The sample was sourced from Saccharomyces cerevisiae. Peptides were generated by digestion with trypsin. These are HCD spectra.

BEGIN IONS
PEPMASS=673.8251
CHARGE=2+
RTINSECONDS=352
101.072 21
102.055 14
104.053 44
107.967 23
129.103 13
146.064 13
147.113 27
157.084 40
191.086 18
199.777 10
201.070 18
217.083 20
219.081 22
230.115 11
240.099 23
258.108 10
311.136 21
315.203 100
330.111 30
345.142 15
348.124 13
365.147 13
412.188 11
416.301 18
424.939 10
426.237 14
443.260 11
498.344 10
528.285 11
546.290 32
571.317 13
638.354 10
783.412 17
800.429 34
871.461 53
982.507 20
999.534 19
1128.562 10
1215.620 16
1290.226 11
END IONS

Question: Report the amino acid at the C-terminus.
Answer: Lysine, written K.

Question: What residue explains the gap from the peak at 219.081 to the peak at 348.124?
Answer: The spacing of 129.043 matches glutamate (E), whose residue mass is 129.043.

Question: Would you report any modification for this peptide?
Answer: No.

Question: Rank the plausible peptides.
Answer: MSEQAQTQQPAK (prob. 99%)

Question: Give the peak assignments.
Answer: y(3) 315.203 | y(8) 871.461 | M immonium 104.053 | y(7) 800.429 | b(3)-H2O 330.111 | y(1) 147.113 | internal EQ-H2O 240.099 | b(2) 219.081 | Q immonium 101.072 | internal SE 217.083 | y(9)-NH3 982.507 | y(9) 999.534 | b(2)-H2O 201.070 | a(2) 191.086 | y(7)-NH3 783.412 | y(11) 1215.620 | internal SEQ 345.142 | y(4)-NH3 426.237 | E immonium 102.055 | b(3) 348.124 | y(1)-H2O 129.103 | y(5) 571.317 | y(4) 443.260 | internal QT 230.115 | y(10) 1128.562 | internal EQ 258.108